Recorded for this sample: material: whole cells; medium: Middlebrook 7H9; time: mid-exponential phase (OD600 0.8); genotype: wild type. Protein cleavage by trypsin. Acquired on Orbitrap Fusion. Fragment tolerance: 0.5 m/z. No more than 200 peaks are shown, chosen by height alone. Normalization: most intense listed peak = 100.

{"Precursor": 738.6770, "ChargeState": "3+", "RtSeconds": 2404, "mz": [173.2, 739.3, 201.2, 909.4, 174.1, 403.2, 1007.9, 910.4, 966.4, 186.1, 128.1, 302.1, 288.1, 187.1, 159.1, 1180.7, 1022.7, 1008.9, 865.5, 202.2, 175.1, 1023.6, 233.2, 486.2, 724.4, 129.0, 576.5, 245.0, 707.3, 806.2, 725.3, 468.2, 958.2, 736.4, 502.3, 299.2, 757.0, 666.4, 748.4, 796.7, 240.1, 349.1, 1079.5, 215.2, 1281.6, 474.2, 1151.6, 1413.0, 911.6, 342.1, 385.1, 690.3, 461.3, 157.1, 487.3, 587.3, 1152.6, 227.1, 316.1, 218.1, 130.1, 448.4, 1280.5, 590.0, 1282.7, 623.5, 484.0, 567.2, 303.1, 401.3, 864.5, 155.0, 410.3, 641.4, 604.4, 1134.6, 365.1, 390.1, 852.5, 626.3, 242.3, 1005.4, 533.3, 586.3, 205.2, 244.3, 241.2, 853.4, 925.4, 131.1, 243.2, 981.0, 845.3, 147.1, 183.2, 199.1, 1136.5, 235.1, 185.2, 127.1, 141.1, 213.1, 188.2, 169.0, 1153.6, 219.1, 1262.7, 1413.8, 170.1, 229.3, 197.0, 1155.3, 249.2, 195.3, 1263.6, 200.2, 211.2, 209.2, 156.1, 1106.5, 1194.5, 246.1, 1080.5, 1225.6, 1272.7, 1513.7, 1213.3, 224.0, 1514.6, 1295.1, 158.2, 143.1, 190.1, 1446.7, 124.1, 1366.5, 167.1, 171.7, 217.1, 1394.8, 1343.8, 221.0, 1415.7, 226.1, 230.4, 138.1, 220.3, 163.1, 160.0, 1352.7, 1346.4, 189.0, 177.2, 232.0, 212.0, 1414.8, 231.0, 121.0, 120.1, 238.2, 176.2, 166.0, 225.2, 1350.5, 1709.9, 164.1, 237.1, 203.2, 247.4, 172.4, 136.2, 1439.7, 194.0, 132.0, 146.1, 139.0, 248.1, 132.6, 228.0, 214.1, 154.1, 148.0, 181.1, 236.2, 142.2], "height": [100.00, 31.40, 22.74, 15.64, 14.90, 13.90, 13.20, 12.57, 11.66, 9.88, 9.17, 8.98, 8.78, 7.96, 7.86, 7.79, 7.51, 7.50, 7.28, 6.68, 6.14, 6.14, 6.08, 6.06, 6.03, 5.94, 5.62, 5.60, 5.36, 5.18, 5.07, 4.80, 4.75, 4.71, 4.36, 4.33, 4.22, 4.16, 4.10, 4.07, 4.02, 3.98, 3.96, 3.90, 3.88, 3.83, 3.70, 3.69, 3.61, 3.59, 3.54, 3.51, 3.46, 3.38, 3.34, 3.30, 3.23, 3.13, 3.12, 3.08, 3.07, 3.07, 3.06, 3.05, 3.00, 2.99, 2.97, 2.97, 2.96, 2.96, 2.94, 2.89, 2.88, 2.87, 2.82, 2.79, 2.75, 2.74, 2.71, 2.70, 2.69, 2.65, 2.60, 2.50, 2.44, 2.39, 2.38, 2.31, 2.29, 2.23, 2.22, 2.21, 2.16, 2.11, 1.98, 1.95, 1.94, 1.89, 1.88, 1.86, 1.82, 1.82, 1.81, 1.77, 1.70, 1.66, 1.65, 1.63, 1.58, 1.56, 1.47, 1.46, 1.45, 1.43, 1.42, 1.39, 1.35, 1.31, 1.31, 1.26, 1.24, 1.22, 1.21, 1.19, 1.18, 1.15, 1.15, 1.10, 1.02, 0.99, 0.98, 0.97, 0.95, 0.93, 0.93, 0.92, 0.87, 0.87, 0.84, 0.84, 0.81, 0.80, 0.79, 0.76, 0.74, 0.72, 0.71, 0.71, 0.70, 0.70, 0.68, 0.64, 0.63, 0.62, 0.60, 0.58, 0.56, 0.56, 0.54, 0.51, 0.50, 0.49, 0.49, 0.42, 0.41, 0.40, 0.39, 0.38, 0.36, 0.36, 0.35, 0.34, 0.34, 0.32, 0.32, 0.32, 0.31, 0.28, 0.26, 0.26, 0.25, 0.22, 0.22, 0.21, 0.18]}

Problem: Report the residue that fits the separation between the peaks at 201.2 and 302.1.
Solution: Between the peaks lies a gap of 100.9, matching threonine (T), for which the residue mass is 101.0.

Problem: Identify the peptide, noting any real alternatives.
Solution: TVTGEDVTMEELGGAHTHMAK
P(correct): 99%

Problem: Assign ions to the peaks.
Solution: y1 at 147.1, a2 at 173.2, b2 at 201.2, y2 at 218.1, b3 at 302.1, y3 at 349.1, y4 at 486.2, y5 at 587.3, y6-NH3 at 707.3, y6 at 724.4, y14++ at 757.0, y8 at 852.5, y9 at 909.4, y19++ at 1007.9, y10 at 1022.7, y10 isotope at 1023.6, y11 at 1151.6, y11 isotope at 1152.6, y12 at 1280.5